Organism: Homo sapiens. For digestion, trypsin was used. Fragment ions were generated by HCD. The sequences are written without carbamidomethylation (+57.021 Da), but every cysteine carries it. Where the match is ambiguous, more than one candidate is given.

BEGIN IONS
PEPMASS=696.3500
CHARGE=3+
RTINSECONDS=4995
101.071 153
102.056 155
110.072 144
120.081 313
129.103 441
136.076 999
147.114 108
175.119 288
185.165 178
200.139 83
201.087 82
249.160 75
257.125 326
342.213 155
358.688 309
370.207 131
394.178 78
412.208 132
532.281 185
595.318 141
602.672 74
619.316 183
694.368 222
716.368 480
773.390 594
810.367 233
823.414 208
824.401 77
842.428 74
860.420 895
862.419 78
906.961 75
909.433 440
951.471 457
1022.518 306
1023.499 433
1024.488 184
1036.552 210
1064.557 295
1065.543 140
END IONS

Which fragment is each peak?
  101.071 imm. Q
  102.056 imm. E
  120.081 imm. F
  136.076 imm. Y
  175.119 y1
  358.688 y7^2
  412.208 b6^2
  532.281 y5
  619.316 y6
  694.368 b5
  716.368 y7
  773.390 y8
  823.414 b6
  860.420 y9
  951.471 b7
  1036.552 a8
  1064.557 b8

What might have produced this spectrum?
FRYLNEQLYSGPSSAAQR
Chance of being right: 99%
Probable second peptide in the scan: AANILVSDTLSCK [z=2] - y1 147.114, b3 257.125, b4 370.207, y3 394.178, y7 810.367, y8 909.433, y9 1022.518